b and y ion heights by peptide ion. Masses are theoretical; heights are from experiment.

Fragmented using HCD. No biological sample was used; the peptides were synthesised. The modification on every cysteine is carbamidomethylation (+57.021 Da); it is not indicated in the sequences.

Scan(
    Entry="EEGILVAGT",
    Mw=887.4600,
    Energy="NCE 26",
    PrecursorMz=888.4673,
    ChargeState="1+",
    peak_mz=[429.198, 460.277, 542.282, 641.350, 712.388, 769.409],
    abundance=[24, 20, 57, 100, 74, 25],
    assignment=["b4", "y5", "b5", "b6", "b7", "b8"]
)

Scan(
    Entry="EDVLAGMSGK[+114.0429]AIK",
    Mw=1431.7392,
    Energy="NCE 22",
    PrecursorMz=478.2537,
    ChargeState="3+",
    peak_mz=[147.113, 245.077, 260.197, 287.190, 315.700, 331.234, 344.145, 359.216, 424.737, 453.247, 457.229, 488.766, 528.266, 545.308, 573.372, 585.288, 594.842, 630.393, 652.356, 716.328, 717.425, 848.466, 905.487, 976.524, 1173.557],
    abundance=[15, 8, 5, 1, 2, 5, 5, 14, 13, 56, 2, 100, 1, 59, 2, 9, 12, 16, 5, 2, 37, 3, 8, 5, 1],
    assignment=["y1", "b2", "y2", "y4++", "y5++", "y3", "b3", "y6++", "y7++", "y8++", "b4", "y9++", "b5", "y10++", "y4", "b6", "y11++", "y5", "y12++", "b7", "y6", "y7", "y8", "y9", "b11"]
)

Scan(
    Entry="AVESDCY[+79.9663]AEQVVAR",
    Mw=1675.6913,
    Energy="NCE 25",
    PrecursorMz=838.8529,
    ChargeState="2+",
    peak_mz=[171.113, 175.119, 246.156, 300.155, 345.224, 387.187, 444.293, 572.352, 588.249, 645.763, 689.279, 701.394, 753.800, 772.431, 1015.461, 1175.491, 1290.518, 1377.550, 1506.593],
    abundance=[81, 25, 90, 16, 100, 14, 24, 52, 54, 24, 72, 60, 92, 75, 75, 65, 68, 88, 18],
    assignment=["b2", "y1", "y2", "b3", "y3", "b4", "y4", "y5", "y9++", "y10++", "y11++", "y6", "y12++", "y7", "y8", "y9", "y10", "y11", "y12"]
)

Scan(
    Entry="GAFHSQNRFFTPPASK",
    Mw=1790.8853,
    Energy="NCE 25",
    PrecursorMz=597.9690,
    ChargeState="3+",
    peak_mz=[129.066, 147.113, 234.145, 413.193, 449.718, 499.287, 500.225, 523.252, 582.812, 596.786, 600.335, 646.841, 690.357, 695.836, 747.404, 758.886, 779.881, 823.397, 832.421],
    abundance=[3, 13, 21, 27, 12, 16, 4, 9, 9, 14, 10, 20, 100, 9, 3, 60, 25, 19, 20],
    assignment=["b2", "y1", "y2", "b4", "b8++", "y5", "b5", "b9++", "y10++", "b10++", "y6", "y11++", "y12++", "b12++", "y7", "y13++", "b14++", "b15++", "y14++"]
)

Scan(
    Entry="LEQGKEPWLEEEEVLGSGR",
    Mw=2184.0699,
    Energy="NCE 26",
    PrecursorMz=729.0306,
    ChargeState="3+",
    peak_mz=[175.119, 232.140, 243.134, 319.172, 371.193, 376.194, 423.719, 428.214, 484.745, 488.241, 489.278, 541.287, 556.309, 588.346, 605.809, 609.304, 670.330, 685.352, 717.389, 734.851, 750.870, 782.404, 799.373, 846.432, 848.907, 879.439, 905.449, 907.950, 933.960, 968.484, 971.979, 975.474, 977.476, 1036.500, 1081.568, 1104.517, 1210.610, 1217.601, 1339.653, 1468.695, 1500.733, 1597.738],
    abundance=[2, 7, 37, 12, 9, 100, 1, 2, 8, 1, 73, 12, 5, 37, 10, 2, 11, 15, 34, 13, 5, 3, 27, 28, 11, 2, 3, 13, 1, 21, 17, 26, 2, 4, 16, 23, 10, 5, 3, 2, 4, 2],
    assignment=["y1", "y2", "b2", "y3", "b3", "y4", "y8++", "b4", "b8++", "y9++", "y5", "b9++", "b5", "y6", "b10++", "y11++", "b11++", "b6", "y7", "b12++", "y13++", "b7", "b13++", "y8", "b14++", "y15++", "b15++", "y16++", "b16++", "b8", "y17++", "y9", "b17++", "y18++", "b9", "y10", "b10", "y11", "b11", "b12", "y13", "b13"]
)

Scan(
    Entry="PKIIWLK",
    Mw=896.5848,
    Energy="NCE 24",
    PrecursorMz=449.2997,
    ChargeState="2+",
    peak_mz=[147.113, 226.155, 260.197, 339.239, 376.247, 400.773, 446.276, 452.323, 559.360, 638.402, 672.444, 751.487, 800.539],
    abundance=[34, 55, 15, 18, 4, 15, 19, 8, 25, 14, 100, 22, 37],
    assignment=["y1", "b2", "y2", "b3", "b6++", "y6++", "y3", "b4", "y4", "b5", "y5", "b6", "y6"]
)

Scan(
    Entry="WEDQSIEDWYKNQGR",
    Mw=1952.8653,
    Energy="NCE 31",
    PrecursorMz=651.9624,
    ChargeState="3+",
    peak_mz=[175.119, 232.140, 316.129, 360.199, 431.156, 474.242, 476.243, 533.757, 598.278, 602.337, 654.820, 698.336, 762.365, 765.400, 819.879, 884.400, 951.480, 1066.506, 1195.549, 1308.633, 1395.665, 1722.740],
    abundance=[10, 17, 28, 15, 12, 67, 27, 26, 36, 58, 33, 67, 30, 54, 100, 61, 47, 47, 62, 10, 15, 3],
    assignment=["y1", "y2", "b2", "y3", "b3", "y4", "y7++", "y8++", "y9++", "y5", "y10++", "y11++", "y12++", "y6", "y13++", "y14++", "y7", "y8", "y9", "y10", "y11", "b13"]
)

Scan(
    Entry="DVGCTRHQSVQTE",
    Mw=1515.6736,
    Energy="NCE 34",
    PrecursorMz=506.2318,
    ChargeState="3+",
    peak_mz=[148.060, 215.103, 249.108, 272.124, 377.167, 413.685, 477.714, 521.230, 543.270, 570.764, 634.794, 651.796, 685.318, 689.304, 826.362, 954.421, 1041.453, 1140.521],
    abundance=[100, 22, 52, 2, 1, 2, 20, 48, 1, 26, 47, 9, 4, 3, 5, 2, 1, 3],
    assignment=["y1", "b2", "y2", "b3", "y3", "b7++", "b8++", "b9++", "y9++", "b10++", "b11++", "y11++", "b12++", "b6", "b7", "b8", "b9", "b10"]
)

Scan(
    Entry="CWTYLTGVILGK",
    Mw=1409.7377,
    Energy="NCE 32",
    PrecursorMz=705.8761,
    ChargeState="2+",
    peak_mz=[147.113, 204.134, 317.218, 347.117, 430.302, 448.165, 529.371, 586.392, 611.228, 687.440, 724.312, 800.524, 882.381, 963.587, 981.450, 1064.635, 1250.714],
    abundance=[14, 61, 66, 93, 54, 58, 7, 36, 4, 69, 3, 60, 2, 55, 4, 100, 5],
    assignment=["y1", "y2", "y3", "b2", "y4", "b3", "y5", "y6", "b4", "y7", "b5", "y8", "b7", "y9", "b8", "y10", "y11"]
)

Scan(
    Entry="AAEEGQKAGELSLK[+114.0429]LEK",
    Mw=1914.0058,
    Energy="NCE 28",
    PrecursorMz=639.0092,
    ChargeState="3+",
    peak_mz=[143.081, 147.113, 272.124, 276.155, 372.734, 389.239, 401.167, 416.250, 458.188, 472.792, 486.225, 542.767, 565.824, 586.247, 601.343, 631.377, 665.390, 714.342, 729.420, 744.461, 757.930, 763.894, 785.379, 820.436, 822.452, 831.493, 842.400, 884.957, 886.973, 922.492, 944.578, 971.443, 1073.620, 1084.527, 1130.642, 1171.559, 1201.679, 1284.643, 1329.774],
    abundance=[47, 11, 20, 9, 4, 16, 9, 11, 2, 11, 6, 3, 1, 3, 4, 31, 15, 4, 6, 25, 77, 4, 4, 2, 77, 57, 4, 3, 100, 19, 15, 23, 3, 5, 13, 3, 9, 2, 1],
    assignment=["b2", "y1", "b3", "y2", "y5++", "y3", "b4", "y6++", "b5", "y7++", "b10++", "b11++", "y9++", "b6", "y10++", "y4", "y11++", "b7", "y12++", "y5", "y13++", "b14++", "b8", "b15++", "y14++", "y6", "b9", "b16++", "y15++", "y16++", "y7", "b10", "y8", "b11", "y9", "b12", "y10", "b13", "y11"]
)